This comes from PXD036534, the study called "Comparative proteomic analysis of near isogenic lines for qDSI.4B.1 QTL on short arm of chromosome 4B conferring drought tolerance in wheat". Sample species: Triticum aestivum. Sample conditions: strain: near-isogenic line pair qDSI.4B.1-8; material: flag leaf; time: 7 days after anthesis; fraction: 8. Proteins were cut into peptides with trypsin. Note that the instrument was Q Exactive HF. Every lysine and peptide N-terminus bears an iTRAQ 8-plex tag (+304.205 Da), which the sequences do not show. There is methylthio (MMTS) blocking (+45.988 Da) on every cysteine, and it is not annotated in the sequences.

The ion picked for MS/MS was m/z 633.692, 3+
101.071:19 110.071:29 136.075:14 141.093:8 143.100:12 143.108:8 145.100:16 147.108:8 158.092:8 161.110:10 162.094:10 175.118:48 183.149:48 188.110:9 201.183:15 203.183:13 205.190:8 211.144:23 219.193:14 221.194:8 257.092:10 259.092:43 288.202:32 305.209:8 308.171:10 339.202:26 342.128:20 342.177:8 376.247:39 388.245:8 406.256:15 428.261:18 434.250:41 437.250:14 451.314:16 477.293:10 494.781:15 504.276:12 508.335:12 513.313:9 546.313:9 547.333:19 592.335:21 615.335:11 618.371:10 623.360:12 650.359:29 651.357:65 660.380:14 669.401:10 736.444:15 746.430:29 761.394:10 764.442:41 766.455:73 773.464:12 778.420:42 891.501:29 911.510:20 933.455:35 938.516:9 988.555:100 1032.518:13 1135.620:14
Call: ATSSIFPLQNVYVR
Assignment confidence: 99%
Alternative assignments: nothing close
Mods: only the fixed ones | Molecular formula: C80[13C]7H139N22[15N]O24 | Monoisotopic mass: 1898.0569 Da | Bond coverage: 10 of 13 | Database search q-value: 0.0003 | Order not fixed by the main ion series: N10-V11, Y12-V13
Ions assigned: immonium Q (101.071) | immonium Y (136.075) | y1-NH3 (158.092) | y1 (175.118) | internal PL-CO (183.149) | internal PL (211.144) | intact tag (305.209) | internal PLQ (339.202) | internal QNV (342.177) | b1 (376.247) | y3 (437.250) | b2 (477.293) | y8^2 (494.781) | b3-H2O (546.313) | a4 (623.360) | y5 (650.359) | b4 (651.357) | a5 (736.444) | b5-H2O (746.430) | y6-NH3 (761.394) | b5 (764.442) | y6 (778.420) | y7 (891.501) | b6 (911.510) | y8 (988.555) | y9 (1135.620)